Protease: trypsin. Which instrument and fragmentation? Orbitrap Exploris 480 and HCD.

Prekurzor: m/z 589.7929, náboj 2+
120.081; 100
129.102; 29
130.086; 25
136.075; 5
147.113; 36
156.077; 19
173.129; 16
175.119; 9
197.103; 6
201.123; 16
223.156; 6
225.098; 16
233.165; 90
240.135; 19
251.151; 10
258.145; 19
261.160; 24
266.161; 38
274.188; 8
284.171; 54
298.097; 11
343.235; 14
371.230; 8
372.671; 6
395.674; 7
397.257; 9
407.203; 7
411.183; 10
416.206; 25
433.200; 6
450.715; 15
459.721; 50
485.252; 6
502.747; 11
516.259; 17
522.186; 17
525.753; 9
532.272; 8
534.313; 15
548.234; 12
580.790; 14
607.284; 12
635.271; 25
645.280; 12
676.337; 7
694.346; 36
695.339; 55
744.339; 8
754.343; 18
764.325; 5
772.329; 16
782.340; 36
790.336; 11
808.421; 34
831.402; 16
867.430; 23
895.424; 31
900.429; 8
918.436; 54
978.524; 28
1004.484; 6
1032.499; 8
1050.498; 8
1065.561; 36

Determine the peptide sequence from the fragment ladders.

Neutral precursor mass: 1177.571 Da, from m/z 589.7929 at charge 2+.

Series: y; read from: C-terminus; start: water plus a proton (19.018):
y1 147.113: +128.095 = K
y2 284.171: +137.058 = H
y3 397.257: +113.086 = L/I
y4 534.313: +137.056 = H
y5 694.346: +160.033 = C(+57.02)
y6 831.402: +137.056 = H
y7 918.436: +87.034 = S
Intact peptide (MH+) less the final y ion: 260.14 = a mass that would fit F + L/I

b series | from N-terminus | start H+ (1.007):
b2 261.160: +260.153 = a mass that would fit F + L/I
b4 485.252: +224.092 = a mass that would fit H + S
b5 645.280: +160.028 = C(+57.02)
b6 782.340: +137.060 = H
b7 895.424: +113.084 = L/I
From: last b ion; to: whole peptide (MH+ - H2O); difference: 265.14 = a mass that would fit H + K

Result: {260.153}SHC[+57.0215]HLHK, incomplete where a mass is shown. L stands for leucine or isoleucine, which have the same mass.

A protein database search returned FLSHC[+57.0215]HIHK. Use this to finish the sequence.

The gap of 260.153 is FL, calculated 260.152.
The peptide's calculated mass is 1177.581 Da.

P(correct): 0.90
What each peak is:
- 120.08: F immonium
- 129.10: y1-18
- 130.09: y1-17
- 147.11: y1
- 173.13: int LS-28
- 197.10: int SH-28
- 201.12: int LS
- 223.16: int HI-28
- 225.10: int SH
- 233.17: a2
- 251.15: int HI
- 261.16: b2
- 266.16: y2-18
- 284.17: y2
- 298.10: int HC[+57.0215]
- 397.26: y3
- 411.18: int C[+57.0215]HI
- 416.21: y6^2
- 450.72: y7-18^2
- 459.72: y7^2
- 485.25: b4
- 516.26: y8^2
- 522.19: int SHC[+57.0215]H
- 534.31: y4
- 580.79: p-18^2
- 645.28: b5
- 694.35: y5
- 754.34: a6
- 764.33: b6-18
- 782.34: b6
- 831.40: y6
- 867.43: a7
- 895.42: b7
- 900.43: y7-18
- 918.44: y7